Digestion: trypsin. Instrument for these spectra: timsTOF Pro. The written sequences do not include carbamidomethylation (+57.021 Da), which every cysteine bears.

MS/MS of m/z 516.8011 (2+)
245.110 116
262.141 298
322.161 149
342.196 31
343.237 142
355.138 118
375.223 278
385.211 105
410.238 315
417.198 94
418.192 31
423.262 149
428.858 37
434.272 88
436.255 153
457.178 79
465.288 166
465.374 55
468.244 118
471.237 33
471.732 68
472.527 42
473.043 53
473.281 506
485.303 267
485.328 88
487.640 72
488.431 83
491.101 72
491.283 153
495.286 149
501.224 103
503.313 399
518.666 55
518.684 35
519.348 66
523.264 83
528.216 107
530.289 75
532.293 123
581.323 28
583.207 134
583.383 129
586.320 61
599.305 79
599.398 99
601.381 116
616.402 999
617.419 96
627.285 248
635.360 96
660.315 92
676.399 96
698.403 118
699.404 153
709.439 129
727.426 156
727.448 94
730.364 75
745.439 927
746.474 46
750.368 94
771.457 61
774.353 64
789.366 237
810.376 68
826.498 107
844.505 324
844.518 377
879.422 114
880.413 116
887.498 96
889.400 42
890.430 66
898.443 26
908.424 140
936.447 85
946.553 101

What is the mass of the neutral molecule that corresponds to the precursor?
Subtract 1.00728 from the m/z and multiply the result by 2: 1031.588 Da.

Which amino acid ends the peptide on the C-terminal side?
Lysine, symbol K.

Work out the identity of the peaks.
245.110: y2-NH3 | 262.141: y2 | 375.223: y3 | 417.198: b4 | 473.281: y8^2+ | 485.303: y4-H2O | 503.313: y4 | 530.289: b5 | 616.402: y5 | 727.426: y6-H2O | 745.439: y6 | 771.457: b7 | 826.498: y7-H2O | 844.518: y7

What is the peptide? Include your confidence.
1. STVEIKLDK - very strong, 99%